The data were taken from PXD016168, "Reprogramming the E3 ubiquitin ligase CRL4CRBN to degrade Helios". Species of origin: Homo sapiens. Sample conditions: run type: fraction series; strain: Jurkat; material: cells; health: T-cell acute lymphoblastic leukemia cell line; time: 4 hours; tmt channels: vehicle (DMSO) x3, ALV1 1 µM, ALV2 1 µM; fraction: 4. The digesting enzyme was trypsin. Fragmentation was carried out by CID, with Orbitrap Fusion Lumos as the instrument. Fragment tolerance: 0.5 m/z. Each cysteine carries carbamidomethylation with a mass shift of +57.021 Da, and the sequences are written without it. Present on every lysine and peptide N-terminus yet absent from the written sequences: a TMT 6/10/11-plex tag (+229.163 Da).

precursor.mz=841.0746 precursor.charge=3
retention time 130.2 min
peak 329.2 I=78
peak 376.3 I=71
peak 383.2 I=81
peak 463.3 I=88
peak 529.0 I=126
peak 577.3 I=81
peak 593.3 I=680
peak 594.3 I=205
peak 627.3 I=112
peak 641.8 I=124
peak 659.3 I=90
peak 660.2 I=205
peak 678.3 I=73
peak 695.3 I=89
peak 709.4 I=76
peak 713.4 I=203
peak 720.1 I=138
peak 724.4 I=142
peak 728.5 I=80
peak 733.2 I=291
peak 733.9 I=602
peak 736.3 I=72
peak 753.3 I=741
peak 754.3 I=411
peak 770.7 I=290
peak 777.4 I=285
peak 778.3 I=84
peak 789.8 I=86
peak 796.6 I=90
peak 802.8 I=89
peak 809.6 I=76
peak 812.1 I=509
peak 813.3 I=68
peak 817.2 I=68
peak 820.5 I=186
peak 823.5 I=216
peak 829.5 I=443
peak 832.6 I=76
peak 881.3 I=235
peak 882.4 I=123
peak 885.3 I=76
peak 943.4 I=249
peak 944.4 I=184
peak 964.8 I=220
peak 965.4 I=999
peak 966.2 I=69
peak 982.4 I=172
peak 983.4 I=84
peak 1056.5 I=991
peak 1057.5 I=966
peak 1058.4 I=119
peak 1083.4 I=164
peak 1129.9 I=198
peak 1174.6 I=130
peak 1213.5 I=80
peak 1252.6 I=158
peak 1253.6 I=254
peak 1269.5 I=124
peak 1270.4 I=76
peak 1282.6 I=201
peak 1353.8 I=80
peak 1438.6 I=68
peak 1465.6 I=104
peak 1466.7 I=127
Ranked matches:
#1 VYGCSFLPVGETTQCPSYAR 99%
Chemical formula: C108[13C]4H170N27[15N]O34S2
Calculated mass: 2520.1980 Da
Precursor mass error: +1.6 ppm
Cleavages seen: 11 of 19
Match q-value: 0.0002
Taxon: Homo sapiens
Neutral mass: 2520.202 Da
Order not fixed by the main ion series: Y2-C4, S5-F6, G10-E11, P16-R20
Peak labels:
- b1, 329.2
- b8++, 577.3
- y5, 593.3
- y5 iso1, 594.3
- b4, 709.4
- b11++, 720.1
- y13-H2O++, 724.4
- y13++, 733.2
- y6-NH3, 736.3
- y6, 753.3
- y6 iso1, 754.3
- b12++, 770.7
- y14++, 789.8
- b13-H2O++, 812.1
- y7, 881.3
- y7 iso1, 882.4
- b6, 943.4
- b6 iso1, 944.4
- b15++ or y8-NH3, 965.4
- y8, 982.4
- y8 iso1, 983.4
- b7, 1056.5
- y9, 1083.4
- b9, 1252.6
- y11, 1269.5
- y11 iso1, 1270.4
- b11, 1438.6
- y13, 1465.6